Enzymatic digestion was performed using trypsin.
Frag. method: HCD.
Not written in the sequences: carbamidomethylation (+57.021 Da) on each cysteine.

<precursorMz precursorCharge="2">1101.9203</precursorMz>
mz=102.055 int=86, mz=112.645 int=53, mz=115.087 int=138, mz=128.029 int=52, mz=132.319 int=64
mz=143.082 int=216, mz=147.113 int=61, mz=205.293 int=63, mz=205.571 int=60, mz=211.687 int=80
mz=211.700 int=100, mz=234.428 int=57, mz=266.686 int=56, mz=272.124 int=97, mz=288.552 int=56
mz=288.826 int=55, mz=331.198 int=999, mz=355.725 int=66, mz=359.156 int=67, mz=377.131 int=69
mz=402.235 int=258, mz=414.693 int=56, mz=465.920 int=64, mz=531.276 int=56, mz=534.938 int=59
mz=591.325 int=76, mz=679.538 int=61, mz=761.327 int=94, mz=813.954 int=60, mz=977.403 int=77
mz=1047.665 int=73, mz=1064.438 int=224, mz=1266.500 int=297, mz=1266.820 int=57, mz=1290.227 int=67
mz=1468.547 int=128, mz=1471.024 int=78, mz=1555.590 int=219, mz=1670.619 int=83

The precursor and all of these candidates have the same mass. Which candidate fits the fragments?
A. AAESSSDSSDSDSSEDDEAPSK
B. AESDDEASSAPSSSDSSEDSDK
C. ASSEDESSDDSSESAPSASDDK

Result: A, AAESSSDSSDSDSSEDDEAPSK. b and y ions that find a matching peak: 14 for A, 1 for B and 1 for C.

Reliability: 99%
Matched peaks:
  102.06 immonium E
  115.09 a2
  143.08 b2
  147.11 y1
  272.12 b3
  331.20 y3
  359.16 b4
  377.13 internal SSSD
  402.24 y4
  531.28 y5
  761.33 y7
  977.40 y9
  1064.44 y10
  1266.50 y12
  1468.55 y14
  1555.59 y15
  1670.62 y16